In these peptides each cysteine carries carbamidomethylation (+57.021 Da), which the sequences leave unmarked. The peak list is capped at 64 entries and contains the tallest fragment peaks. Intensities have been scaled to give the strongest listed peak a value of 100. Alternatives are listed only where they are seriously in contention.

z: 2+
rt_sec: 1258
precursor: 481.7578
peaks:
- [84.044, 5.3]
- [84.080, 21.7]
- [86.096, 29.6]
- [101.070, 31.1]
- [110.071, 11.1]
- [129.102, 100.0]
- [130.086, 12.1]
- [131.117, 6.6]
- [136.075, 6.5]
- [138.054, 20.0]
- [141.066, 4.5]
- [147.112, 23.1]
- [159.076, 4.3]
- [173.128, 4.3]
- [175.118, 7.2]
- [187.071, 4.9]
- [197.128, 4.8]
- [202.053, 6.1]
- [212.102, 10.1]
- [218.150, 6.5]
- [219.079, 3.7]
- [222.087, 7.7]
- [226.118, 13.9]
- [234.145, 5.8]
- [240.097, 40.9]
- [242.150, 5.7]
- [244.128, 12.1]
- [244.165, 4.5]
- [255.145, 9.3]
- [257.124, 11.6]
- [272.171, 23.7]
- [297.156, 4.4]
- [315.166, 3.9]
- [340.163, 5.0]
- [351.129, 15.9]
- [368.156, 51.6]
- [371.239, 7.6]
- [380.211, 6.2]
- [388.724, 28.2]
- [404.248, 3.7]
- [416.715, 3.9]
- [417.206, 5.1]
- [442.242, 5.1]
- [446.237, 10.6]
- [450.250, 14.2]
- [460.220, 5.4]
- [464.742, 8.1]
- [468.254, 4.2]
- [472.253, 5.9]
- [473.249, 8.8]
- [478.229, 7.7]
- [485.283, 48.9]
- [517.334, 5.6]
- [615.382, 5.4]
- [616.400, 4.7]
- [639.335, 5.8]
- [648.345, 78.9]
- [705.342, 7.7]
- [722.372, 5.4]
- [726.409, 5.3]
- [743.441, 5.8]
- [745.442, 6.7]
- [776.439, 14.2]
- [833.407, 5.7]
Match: ADKYNVPR
Certainty: 0.99
Alternatives: nothing close
Formula: C42H67N13O13
Theoretical neutral mass: 961.4981 Da
Explained intensity: 34%
Cleavages seen: 7 of 7
Species: Prevotella intermedia
Explained peaks:
m/z 175.118: y1
m/z 272.171: y2
m/z 371.239: y3
m/z 485.283: y4
m/z 648.345: y5
m/z 776.439: y6
m/z 388.724: y6++
m/z 446.237: y7++
m/z 187.071: b2
m/z 315.166: b3
m/z 478.229: b4
m/z 255.145: y2-NH3
m/z 468.254: y4-NH3
m/z 380.211: y6-NH3++
m/z 297.156: b3-H2O
m/z 460.220: b4-H2O
m/z 159.076: a2
m/z 84.080: immonium K-NH3
m/z 136.075: immonium Y

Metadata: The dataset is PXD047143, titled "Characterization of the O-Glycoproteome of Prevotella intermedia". Organism of origin: Prevotella intermedia ATCC 25611 = DSM 20706. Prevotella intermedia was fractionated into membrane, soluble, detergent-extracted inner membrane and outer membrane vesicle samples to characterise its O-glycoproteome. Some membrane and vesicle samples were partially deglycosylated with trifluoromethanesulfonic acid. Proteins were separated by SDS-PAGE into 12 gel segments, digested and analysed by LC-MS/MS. Sample details: strain: ATCC 25611. enzyme=trypsin. Analysis was carried out on Orbitrap Fusion Lumos.